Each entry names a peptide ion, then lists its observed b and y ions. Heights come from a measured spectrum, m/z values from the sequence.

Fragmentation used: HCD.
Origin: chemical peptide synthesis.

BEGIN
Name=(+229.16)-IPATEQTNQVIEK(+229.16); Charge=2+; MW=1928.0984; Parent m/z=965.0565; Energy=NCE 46
1212.642: 0.03 <b9+>
1084.584: 0.05 <b8+>
1060.620: 0.03 <y7+>
970.541: 0.04 <b7+>
959.572: 0.07 <y6+>
869.493: 0.09 <b6+>
845.529: 0.07 <y5+>
741.434: 0.16 <b5+>
717.471: 0.20 <y4+>
618.402: 0.50 <y3+>
612.392: 0.13 <b4+>
511.344: 0.17 <b3+>
505.318: 0.52 <y2+>
440.307: 0.10 <b2+>
376.276: 0.63 <y1+>
343.254: 1.00 <b1+>
END

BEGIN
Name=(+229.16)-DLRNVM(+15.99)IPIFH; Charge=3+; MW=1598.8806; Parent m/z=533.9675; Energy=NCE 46
974.529: 0.01 <b6+>
827.494: 0.02 <b5+>
728.425: 0.01 <b4+>
592.837: 0.03 <b8++>
544.310: 0.07 <b7++>
513.282: 0.02 <y4+>
487.768: 0.35 <b6++>
458.281: 0.03 <b2+>
414.250: 0.26 <b5++>
364.716: 0.15 <b4++>
345.197: 0.17 <b1+>
307.695: 0.06 <b3++>
303.145: 0.14 <y2+>
257.145: 0.03 <y4++>
156.077: 1.00 <y1+>
END

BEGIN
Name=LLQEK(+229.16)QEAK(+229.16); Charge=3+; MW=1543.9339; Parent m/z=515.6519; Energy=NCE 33
841.534: 0.03 <b5+>
716.432: 0.12 <y8++>
704.414: 0.30 <y4+>
659.890: 1.00 <y7++>
595.861: 0.79 <y6++>
576.355: 0.34 <y3+>
549.821: 0.02 <b7++>
531.340: 0.50 <y5++>
485.300: 0.04 <b6++>
484.277: 0.05 <b4+>
447.313: 0.74 <y2+>
421.271: 0.05 <b5++>
376.276: 0.30 <y1+>
355.234: 0.09 <b3+>
227.175: 0.19 <b2+>
END

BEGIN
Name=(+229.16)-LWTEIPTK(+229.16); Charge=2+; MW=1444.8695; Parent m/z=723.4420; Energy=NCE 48
872.508: 0.02 <b5+>
816.503: 0.01 <y5+>
759.424: 0.27 <b4+>
687.460: 0.03 <y4+>
630.381: 0.24 <b3+>
574.376: 0.59 <y3+>
529.334: 0.29 <b2+>
477.323: 0.16 <y2+>
376.276: 0.43 <y1+>
343.254: 1.00 <b1+>
END

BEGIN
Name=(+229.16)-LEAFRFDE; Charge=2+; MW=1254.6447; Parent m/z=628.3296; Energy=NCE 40
913.405: 0.19 <y7+>
784.362: 0.38 <y6+>
713.325: 0.08 <y5+>
690.402: 0.38 <b4+>
566.257: 0.08 <y4+>
554.803: 0.58 <b7++>
543.334: 1.00 <b3+>
497.290: 0.06 <b6++>
472.297: 0.64 <b2+>
423.755: 0.55 <b5++>
410.156: 0.08 <y3+>
343.254: 0.58 <b1+>
263.087: 0.14 <y2+>
148.060: 0.14 <y1+>
END

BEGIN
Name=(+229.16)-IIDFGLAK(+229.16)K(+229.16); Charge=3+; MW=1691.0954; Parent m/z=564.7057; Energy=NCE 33
888.539: 0.02 <b6+>
804.571: 0.02 <y3+>
775.455: 0.04 <b5+>
733.534: 0.02 <y2+>
718.434: 0.02 <b4+>
675.431: 0.37 <y8++>
658.921: 0.09 <b8++>
618.889: 0.22 <y7++>
571.365: 0.46 <b3+>
561.376: 1.00 <y6++>
487.842: 0.07 <y5++>
459.331: 0.03 <y4++>
456.338: 0.06 <b2+>
402.789: 0.08 <y3++>
376.276: 0.11 <y1+>
367.270: 0.04 <y2++>
343.254: 0.22 <b1+>
END

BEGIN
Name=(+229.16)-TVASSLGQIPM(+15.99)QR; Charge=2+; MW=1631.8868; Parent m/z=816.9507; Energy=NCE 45
1330.724: 0.01 <b11+>
1086.636: 0.03 <b9+>
973.552: 0.25 <b8+>
845.493: 0.34 <b7+>
788.472: 0.19 <b6+>
675.387: 0.62 <b5+>
588.355: 0.39 <b4+>
547.266: 0.01 <y4+>
523.277: 0.01 <y9++>
501.323: 0.52 <b3+>
450.213: 0.02 <y3+>
430.286: 0.64 <b2+>
331.218: 1.00 <b1+>
303.178: 0.26 <y2+>
175.119: 0.58 <y1+>
END

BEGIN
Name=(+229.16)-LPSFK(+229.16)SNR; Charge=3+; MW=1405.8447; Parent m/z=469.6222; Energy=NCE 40
1064.605: 0.20 <y7+>
967.552: 0.06 <y6+>
880.520: 0.03 <y5+>
674.407: 0.08 <b4+>
616.874: 0.16 <b7++>
559.852: 0.06 <b6++>
532.806: 1.00 <y7++>
527.339: 0.22 <b3+>
516.336: 0.20 <b5++>
484.280: 0.06 <y6++>
440.764: 0.03 <y5++>
440.307: 0.02 <b2+>
376.194: 0.08 <y3+>
367.230: 0.06 <y4++>
343.254: 0.77 <b1+>
289.162: 0.06 <y2+>
175.119: 0.73 <y1+>
END

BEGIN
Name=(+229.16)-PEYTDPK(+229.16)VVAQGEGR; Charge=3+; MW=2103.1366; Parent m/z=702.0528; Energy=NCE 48
1269.748: 0.06 <y10+>
1172.695: 0.01 <y9+>
835.404: 0.54 <b5+>
815.437: 0.11 <y8+>
744.429: 0.02 <b9++>
720.377: 0.11 <b4+>
716.369: 0.16 <y7+>
694.895: 0.04 <b8++>
645.361: 0.12 <b7++>
635.377: 0.21 <y10++>
619.329: 0.21 <b3+>
617.300: 0.18 <y6+>
586.851: 0.03 <y9++>
546.263: 0.08 <y5+>
456.266: 0.75 <b2+>
418.204: 0.21 <y4+>
361.183: 0.06 <y3+>
232.140: 1.00 <y2+>
181.095: 0.01 <y3++>
175.119: 0.61 <y1+>
END

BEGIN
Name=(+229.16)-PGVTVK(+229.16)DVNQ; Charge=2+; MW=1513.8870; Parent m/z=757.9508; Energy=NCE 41
1188.679: 0.04 <y9+>
1155.714: 0.03 <b7+>
1131.657: 0.05 <y8+>
1032.589: 0.16 <y7+>
931.541: 0.13 <y6+>
832.473: 0.31 <y5+>
684.916: 0.13 <b9++>
683.429: 0.32 <b5+>
627.895: 0.06 <b8++>
584.361: 0.64 <b4+>
578.361: 1.00 <b7++>
520.847: 0.09 <b6++>
483.313: 0.57 <b3+>
384.244: 0.50 <b2+>
327.223: 0.02 <b1+>
261.119: 0.04 <y2+>
147.076: 0.04 <y1+>
END

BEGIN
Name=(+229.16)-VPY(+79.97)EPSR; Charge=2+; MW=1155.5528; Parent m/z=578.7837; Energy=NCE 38
982.448: 0.07 <b6+>
828.329: 0.84 <y6+>
798.364: 0.24 <b4+>
731.276: 0.01 <y5+>
669.321: 0.08 <b3+>
488.246: 0.03 <y4+>
426.291: 0.02 <b2+>
414.668: 0.07 <y6++>
359.204: 0.43 <y3+>
329.239: 1.00 <b1+>
262.151: 0.03 <y2+>
175.119: 0.31 <y1+>
END

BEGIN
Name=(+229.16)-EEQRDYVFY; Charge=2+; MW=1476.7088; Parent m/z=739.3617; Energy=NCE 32
1296.642: 0.01 <b8+>
1149.574: 0.09 <b7+>
1119.510: 0.11 <y8+>
1050.505: 0.06 <b6+>
990.468: 0.23 <y7+>
887.442: 0.07 <b5+>
862.409: 0.03 <y6+>
648.825: 0.46 <b8++>
616.314: 0.14 <b3+>
575.291: 0.46 <b7++>
525.756: 0.43 <b6++>
488.255: 0.29 <b2+>
444.225: 1.00 <b5++>
386.711: 0.11 <b4++>
359.213: 0.18 <b1+>
329.150: 0.26 <y2+>
182.081: 0.12 <y1+>
END